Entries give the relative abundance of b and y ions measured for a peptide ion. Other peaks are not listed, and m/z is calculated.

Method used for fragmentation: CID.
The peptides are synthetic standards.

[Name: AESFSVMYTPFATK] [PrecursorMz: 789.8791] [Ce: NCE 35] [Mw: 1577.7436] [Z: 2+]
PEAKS
248.160 = 1 [y2]
288.119 = 7 [b3]
319.198 = 1 [y3]
414.219 = 1 [y7^2]
435.187 = 5 [b4]
466.266 = 1 [y4]
479.739 = 1 [y8^2]
522.219 = 12 [b5]
529.273 = 1 [y9^2]
563.319 = 41 [y5]
572.789 = 2 [y10^2]
621.288 = 47 [b6]
646.323 = 100 [y11^2]
664.366 = 50 [y6]
689.839 = 10 [y12^2]
752.328 = 29 [b7]
754.361 = 7 [y13^2]
827.430 = 52 [y7]
915.392 = 32 [b8]
958.470 = 95 [y8]
1016.439 = 42 [b9]
1057.539 = 23 [y9]
1113.492 = 1 [b10]
1144.571 = 26 [y10]
1260.561 = 7 [b11]
1291.639 = 3 [y11]
1331.598 = 2 [b12]
1378.671 = 4 [y12]
1432.645 = 2 [b13]
END

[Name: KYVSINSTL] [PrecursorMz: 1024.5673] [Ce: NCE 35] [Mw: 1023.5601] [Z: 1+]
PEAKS
292.166 = 1 [b2]
391.234 = 11 [b3]
434.225 = 2 [y4]
478.266 = 14 [b4]
547.309 = 3 [y5]
591.350 = 68 [b5]
634.341 = 11 [y6]
705.393 = 28 [b6]
733.409 = 11 [y7]
792.425 = 46 [b7]
893.473 = 100 [b8]
896.472 = 12 [y8]
END

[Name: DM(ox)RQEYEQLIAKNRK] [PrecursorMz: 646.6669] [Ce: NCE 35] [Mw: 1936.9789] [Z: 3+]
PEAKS
209.132 = 2 [y3^2]
210.089 = 1 [b3^2]
263.070 = 1 [b2]
273.180 = 1 [y4^2]
274.118 = 1 [b4^2]
303.214 = 1 [y2]
308.698 = 8 [y5^2]
365.240 = 17 [y6^2]
417.257 = 31 [y3]
419.171 = 5 [b3]
420.171 = 4 [b6^2]
421.782 = 17 [y7^2]
484.693 = 14 [b7^2]
485.811 = 21 [y8^2]
545.352 = 39 [y4]
547.229 = 15 [b4]
548.722 = 24 [b8^2]
550.333 = 9 [y9^2]
605.264 = 49 [b9^2]
616.389 = 100 [y5]
631.864 = 25 [y10^2]
661.806 = 5 [b10^2]
676.272 = 16 [b5]
696.386 = 6 [y11^2]
697.324 = 6 [b11^2]
729.473 = 68 [y6]
760.415 = 15 [y12^2]
761.372 = 3 [b12^2]
818.393 = 6 [b13^2]
838.466 = 5 [y13^2]
839.335 = 15 [b6]
842.557 = 23 [y7]
896.444 = 9 [b14^2]
911.983 = 1 [y14^2]
968.378 = 17 [b7]
970.616 = 6 [y8]
1096.436 = 15 [b8]
1099.658 = 2 [y9]
1209.521 = 14 [b9]
1262.722 = 1 [y10]
1322.604 = 4 [b10]
1393.642 = 3 [b11]
1519.823 = 1 [y12]
END

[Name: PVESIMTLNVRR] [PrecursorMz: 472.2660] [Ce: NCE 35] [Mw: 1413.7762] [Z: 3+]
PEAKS
175.119 = 2 [y1]
197.128 = 7 [b2]
215.648 = 1 [y3^2]
326.171 = 5 [b3]
329.211 = 1 [y5^2]
331.220 = 1 [y2]
379.735 = 2 [y6^2]
413.203 = 1 [b4]
430.288 = 1 [y3]
445.255 = 5 [y7^2]
501.797 = 4 [y8^2]
526.287 = 3 [b5]
544.331 = 1 [y4]
545.313 = 16 [y9^2]
609.835 = 100 [y10^2]
620.840 = 1 [b11^2]
657.328 = 1 [b6]
657.415 = 1 [y5]
659.369 = 29 [y11^2]
758.375 = 1 [b7]
758.463 = 1 [y6]
871.459 = 1 [b8]
889.504 = 1 [y7]
985.502 = 1 [b9]
END

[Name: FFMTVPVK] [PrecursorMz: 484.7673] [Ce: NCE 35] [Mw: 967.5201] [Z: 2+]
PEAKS
147.113 = 1 [y1]
246.181 = 1 [y2]
272.179 = 1 [y5^2]
295.144 = 37 [b2]
337.699 = 1 [y6^2]
343.234 = 9 [y3]
411.233 = 1 [y7^2]
426.185 = 5 [b3]
442.302 = 9 [y4]
527.232 = 2 [b4]
543.350 = 20 [y5]
626.301 = 3 [b5]
674.391 = 100 [y6]
723.353 = 1 [b6]
821.459 = 5 [y7]
822.422 = 3 [b7]
END

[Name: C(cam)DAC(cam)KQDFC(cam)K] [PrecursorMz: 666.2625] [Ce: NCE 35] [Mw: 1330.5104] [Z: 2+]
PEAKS
276.065 = 13 [b2]
307.143 = 24 [y2]
318.117 = 2 [b5^2]
347.102 = 27 [b3]
349.152 = 1 [y5^2]
382.147 = 1 [b6^2]
413.200 = 1 [y6^2]
439.660 = 3 [b7^2]
454.212 = 75 [y3]
493.215 = 8 [y7^2]
507.133 = 18 [b4]
528.734 = 100 [y8^2]
569.239 = 29 [y4]
586.247 = 16 [y9^2]
593.210 = 9 [b9^2]
635.228 = 27 [b5]
697.297 = 29 [y5]
763.286 = 11 [b6]
825.392 = 35 [y6]
878.313 = 65 [b7]
985.423 = 26 [y7]
1025.381 = 26 [b8]
1056.460 = 23 [y8]
1171.487 = 1 [y9]
1185.412 = 17 [b9]
END

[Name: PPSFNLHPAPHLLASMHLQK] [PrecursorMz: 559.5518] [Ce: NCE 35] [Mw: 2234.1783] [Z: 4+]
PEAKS
195.113 = 1 [b2]
263.161 = 1 [y4^2]
272.146 = 1 [y7^3]
275.171 = 2 [y2]
282.145 = 1 [b3]
328.681 = 1 [y5^2]
372.197 = 3 [y6^2]
388.255 = 6 [y3]
393.222 = 2 [y10^3]
397.203 = 31 [b7^2]
399.205 = 31 [b11^3]
407.716 = 5 [y7^2]
425.573 = 3 [y11^3]
429.213 = 1 [b4]
436.900 = 61 [b12^3]
449.252 = 5 [y12^3]
464.258 = 8 [y8^2]
474.594 = 42 [b13^3]
481.248 = 18 [b9^2]
481.603 = 18 [y13^3]
498.273 = 36 [b14^3]
525.314 = 11 [y4]
527.284 = 27 [b15^3]
527.289 = 27 [y14^3]
529.775 = 5 [b10^2]
543.256 = 22 [b5]
564.984 = 1 [y15^3]
570.964 = 1 [b16^3]
598.304 = 85 [b11^2]
616.651 = 22 [b17^3]
637.856 = 27 [y11^2]
652.021 = 3 [y17^3]
654.345 = 28 [b18^3]
654.846 = 28 [b12^2]
656.340 = 28 [b6]
656.355 = 28 [y5]
673.374 = 3 [y12^2]
681.031 = 9 [y18^3]
697.031 = 49 [b19^3]
711.388 = 2 [b13^2]
713.382 = 80 [y19^3]
721.900 = 100 [y13^2]
743.387 = 19 [y6]
746.907 = 4 [b14^2]
790.423 = 5 [b15^2]
790.430 = 5 [y14^2]
793.399 = 15 [b7]
814.424 = 40 [y7]
855.943 = 5 [b16^2]
890.452 = 1 [b8]
903.993 = 1 [y16^2]
924.472 = 1 [b17^2]
927.508 = 17 [y8]
961.489 = 7 [b9]
977.528 = 1 [y17^2]
981.014 = 2 [b18^2]
1040.592 = 2 [y9]
1058.542 = 1 [b10]
1069.570 = 1 [y19^2]
1274.704 = 1 [y11]
END

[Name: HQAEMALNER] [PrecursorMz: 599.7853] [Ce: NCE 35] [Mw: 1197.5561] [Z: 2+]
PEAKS
175.119 = 2 [y1]
266.125 = 26 [b2]
299.126 = 1 [b5^2]
304.162 = 2 [y2]
334.645 = 1 [b6^2]
337.162 = 4 [b3]
367.187 = 2 [y6^2]
391.187 = 1 [b7^2]
418.204 = 9 [y3]
431.708 = 1 [y7^2]
448.208 = 1 [b8^2]
466.204 = 6 [b4]
467.227 = 2 [y8^2]
512.729 = 2 [b9^2]
531.256 = 18 [y9^2]
531.289 = 18 [y4]
597.245 = 1 [b5]
602.326 = 1 [y5]
668.282 = 5 [b6]
733.366 = 16 [y6]
781.366 = 3 [b7]
862.409 = 21 [y7]
895.409 = 2 [b8]
933.446 = 100 [y8]
1024.452 = 5 [b9]
1061.504 = 26 [y9]
END

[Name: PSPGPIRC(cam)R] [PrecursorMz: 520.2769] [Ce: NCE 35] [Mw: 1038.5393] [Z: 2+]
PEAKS
175.119 = 5 [y1]
185.092 = 2 [b2]
282.145 = 1 [b3]
302.671 = 1 [y4^2]
335.150 = 4 [y2]
339.166 = 1 [b4]
351.197 = 3 [y5^2]
353.206 = 1 [b7^2]
379.708 = 5 [y6^2]
428.235 = 100 [y7^2]
433.221 = 2 [b8^2]
436.219 = 2 [b5]
471.751 = 25 [y8^2]
491.251 = 7 [y3]
549.303 = 2 [b6]
701.388 = 3 [y5]
705.404 = 4 [b7]
758.409 = 3 [y6]
855.462 = 4 [y7]
865.435 = 6 [b8]
942.494 = 1 [y8]
END

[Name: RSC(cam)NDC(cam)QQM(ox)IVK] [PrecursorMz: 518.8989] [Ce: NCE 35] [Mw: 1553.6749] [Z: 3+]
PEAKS
147.113 = 2 [y1]
180.136 = 1 [y3^2]
202.589 = 1 [b3^2]
244.140 = 2 [b2]
246.181 = 7 [y2]
253.654 = 1 [y4^2]
317.124 = 11 [b5^2]
317.683 = 11 [y5^2]
359.265 = 4 [y3]
381.713 = 4 [y6^2]
397.139 = 7 [b6^2]
404.171 = 40 [b3]
461.169 = 17 [b7^2]
525.198 = 1 [b8^2]
576.263 = 1 [y9^2]
598.716 = 8 [b9^2]
633.241 = 9 [b5]
634.359 = 15 [y5]
655.258 = 27 [b10^2]
656.278 = 9 [y10^2]
699.794 = 1 [y11^2]
704.792 = 100 [b11^2]
762.418 = 9 [y6]
793.272 = 3 [b6]
921.330 = 1 [b7]
922.448 = 2 [y7]
1037.475 = 1 [y8]
1049.389 = 1 [b8]
END

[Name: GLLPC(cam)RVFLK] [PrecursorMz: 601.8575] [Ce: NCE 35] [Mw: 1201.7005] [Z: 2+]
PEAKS
171.113 = 1 [b2]
260.197 = 5 [y2]
284.197 = 4 [b3]
381.250 = 1 [b4]
398.729 = 1 [b7^2]
407.265 = 4 [y3]
460.263 = 100 [y7^2]
472.263 = 4 [b8^2]
506.334 = 3 [y4]
516.805 = 46 [y8^2]
528.805 = 3 [b9^2]
541.280 = 1 [b5]
573.347 = 3 [y9^2]
662.435 = 2 [y5]
697.381 = 3 [b6]
796.450 = 6 [b7]
822.465 = 4 [y6]
919.518 = 88 [y7]
943.518 = 22 [b8]
1032.602 = 3 [y8]
1056.602 = 29 [b9]
END